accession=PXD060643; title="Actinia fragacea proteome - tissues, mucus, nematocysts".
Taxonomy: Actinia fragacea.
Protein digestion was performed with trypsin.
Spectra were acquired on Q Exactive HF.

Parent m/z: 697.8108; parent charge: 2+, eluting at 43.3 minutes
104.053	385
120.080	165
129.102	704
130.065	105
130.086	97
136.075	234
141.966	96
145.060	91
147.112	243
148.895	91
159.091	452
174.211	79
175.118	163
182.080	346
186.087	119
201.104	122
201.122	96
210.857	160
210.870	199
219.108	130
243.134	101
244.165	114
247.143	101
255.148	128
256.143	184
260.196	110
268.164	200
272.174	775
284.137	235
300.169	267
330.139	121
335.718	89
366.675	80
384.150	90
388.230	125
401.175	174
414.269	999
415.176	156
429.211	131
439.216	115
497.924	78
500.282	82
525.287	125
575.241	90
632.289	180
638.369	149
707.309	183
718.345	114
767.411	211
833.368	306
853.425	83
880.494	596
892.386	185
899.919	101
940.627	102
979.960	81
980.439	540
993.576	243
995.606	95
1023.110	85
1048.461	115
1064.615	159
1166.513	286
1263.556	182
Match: MPWFDANGQSNK 99%
Modifications: none; Chemical formula: C61H87N17O19S; Precursor neutral mass: 1393.607 Da; Order taken from the database: A6-N11
Matched peaks: [(129.10, "y1-H2O"), (980.44, "y9"), (159.09, "W immonium"), (104.05, "M immonium"), (833.37, "y8"), (1166.51, "y10"), (147.11, "y1"), (1263.56, "y11"), (632.29, "y11++"), (120.08, "F immonium"), (415.18, "b3"), (201.10, "a2"), (330.14, "QSN internal"), (718.35, "y7"), (130.09, "y1-NH3"), (575.24, "y10-NH3++")]